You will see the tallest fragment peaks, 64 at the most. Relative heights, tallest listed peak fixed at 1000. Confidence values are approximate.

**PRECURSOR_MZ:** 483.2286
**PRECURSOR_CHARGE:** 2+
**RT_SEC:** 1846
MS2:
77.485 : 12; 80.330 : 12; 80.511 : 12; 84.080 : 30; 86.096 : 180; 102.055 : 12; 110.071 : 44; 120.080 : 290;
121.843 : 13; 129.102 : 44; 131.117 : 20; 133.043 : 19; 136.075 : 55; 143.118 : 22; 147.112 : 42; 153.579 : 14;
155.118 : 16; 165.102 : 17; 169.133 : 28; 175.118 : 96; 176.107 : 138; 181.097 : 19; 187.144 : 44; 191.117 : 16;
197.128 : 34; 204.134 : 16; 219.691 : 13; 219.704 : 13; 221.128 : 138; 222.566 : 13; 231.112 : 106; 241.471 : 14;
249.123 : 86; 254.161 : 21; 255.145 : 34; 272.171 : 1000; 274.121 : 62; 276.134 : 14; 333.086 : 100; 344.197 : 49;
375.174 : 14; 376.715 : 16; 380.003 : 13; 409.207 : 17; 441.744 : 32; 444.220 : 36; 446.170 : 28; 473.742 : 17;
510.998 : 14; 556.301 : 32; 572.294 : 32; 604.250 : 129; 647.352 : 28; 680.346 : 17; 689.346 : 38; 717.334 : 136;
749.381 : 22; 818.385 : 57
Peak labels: 175.118 [y1], 272.171 [y2], 444.220 [y4], 604.250 [y5], 717.334 [y6], 818.385 [y7], 249.123 [b2], 254.161 [y2-H2O], 255.145 [y2-NH3], 231.112 [b2-H2O], 344.197 [b3-H2O], 221.128 [a2], 274.121 [int(LC[+57.0215])], 333.086 [int(C[+57.0215]GD)], 446.170 [int(LC[+57.0215]GD)], 86.096 [imm. L/I], 120.080 [imm. F], 133.043 [imm. C(cam)]
Sequences that fit:
- FTLC[+57.0215]GDPR, very high, 99%
Mass error: -1.0 ppm
Explained intensity: 72%
Bonds covered: 6 of 7
Protein: Transcription termination factor Rho (rho, A0A2A6EF41)
Location: 407-414
Taxon: Prevotella intermedia
Measured neutral mass: 964.443 Da

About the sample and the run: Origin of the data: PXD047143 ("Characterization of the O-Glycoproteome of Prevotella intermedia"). The analysed material came from Prevotella intermedia ATCC 25611 = DSM 20706. Sample details: strain: ATCC 25611. Cleavage enzyme: trypsin. The data come from Orbitrap Fusion Lumos.